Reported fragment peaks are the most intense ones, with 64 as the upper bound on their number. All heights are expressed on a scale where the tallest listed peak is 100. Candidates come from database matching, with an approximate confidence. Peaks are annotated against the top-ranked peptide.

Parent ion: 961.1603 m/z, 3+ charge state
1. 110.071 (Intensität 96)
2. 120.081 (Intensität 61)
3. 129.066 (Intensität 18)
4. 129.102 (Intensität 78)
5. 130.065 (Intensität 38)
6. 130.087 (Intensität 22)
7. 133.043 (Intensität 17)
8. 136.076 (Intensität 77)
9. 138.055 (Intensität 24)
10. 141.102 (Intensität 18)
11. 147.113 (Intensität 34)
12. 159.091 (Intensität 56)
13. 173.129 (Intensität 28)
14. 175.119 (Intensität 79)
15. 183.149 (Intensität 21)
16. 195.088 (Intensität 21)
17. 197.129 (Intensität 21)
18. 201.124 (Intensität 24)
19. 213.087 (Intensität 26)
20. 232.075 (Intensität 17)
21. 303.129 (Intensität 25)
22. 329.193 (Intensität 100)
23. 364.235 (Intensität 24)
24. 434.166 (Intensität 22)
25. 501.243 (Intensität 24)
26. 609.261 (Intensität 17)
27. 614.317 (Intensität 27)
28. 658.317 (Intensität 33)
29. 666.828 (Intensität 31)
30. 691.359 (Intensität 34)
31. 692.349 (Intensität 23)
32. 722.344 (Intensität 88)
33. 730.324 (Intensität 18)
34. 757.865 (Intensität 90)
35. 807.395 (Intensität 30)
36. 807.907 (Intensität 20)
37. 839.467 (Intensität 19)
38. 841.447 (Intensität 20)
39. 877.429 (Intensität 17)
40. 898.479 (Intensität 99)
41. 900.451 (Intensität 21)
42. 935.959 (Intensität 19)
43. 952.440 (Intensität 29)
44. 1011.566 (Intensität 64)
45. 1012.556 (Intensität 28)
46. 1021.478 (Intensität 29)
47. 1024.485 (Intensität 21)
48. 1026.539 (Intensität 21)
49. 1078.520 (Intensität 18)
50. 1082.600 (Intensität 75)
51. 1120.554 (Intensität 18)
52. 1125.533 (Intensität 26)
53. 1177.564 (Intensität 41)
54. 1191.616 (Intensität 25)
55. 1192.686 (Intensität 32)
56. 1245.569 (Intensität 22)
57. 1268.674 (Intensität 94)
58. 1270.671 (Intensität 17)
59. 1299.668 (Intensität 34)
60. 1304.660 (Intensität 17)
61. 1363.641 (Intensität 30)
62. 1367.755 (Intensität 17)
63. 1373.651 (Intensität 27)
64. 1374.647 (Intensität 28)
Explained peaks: 110.071 imm H; 133.043 imm C(cam); 159.091 imm W; 175.119 y1+; 329.193 y3+; 364.235 b3+; 501.243 y5+; 614.317 y6+; 658.317 b11++; 722.344 b12++; 757.865 b13++; 807.395 b14++; 841.447 y8+; 898.479 y9+; 900.451 b15++; 935.959 b16++; 1011.566 y10+; 1026.539 b9+; 1082.600 y11+; 1268.674 y12+; 1367.755 y13+
Peptide matches: {"LLHSPHQNVC[Carbamidomethyl]EQAVWALGNIIGDGPR": "confident"}
Modifications: carbamidomethylation on C10
Elemental formula: C126H197N39O37S
Theoretical neutral mass: 2880.4453 Da
Mass error: +4.8 ppm
Bond coverage: 14 of 25
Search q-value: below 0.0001
From protein: Importin subunit alpha (KPNA4, G1SG68)
Species: Oryctolagus cuniculus

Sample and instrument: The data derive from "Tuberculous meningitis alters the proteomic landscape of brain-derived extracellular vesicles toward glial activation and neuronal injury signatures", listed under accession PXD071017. Material from Oryctolagus cuniculus was analysed. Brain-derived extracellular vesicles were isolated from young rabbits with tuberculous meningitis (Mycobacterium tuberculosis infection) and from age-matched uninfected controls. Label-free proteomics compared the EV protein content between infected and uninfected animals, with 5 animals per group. Sample conditions: material: brain-derived extracellular vesicles. Digestion: trypsin. Acquisition instrument: Orbitrap Exploris 240.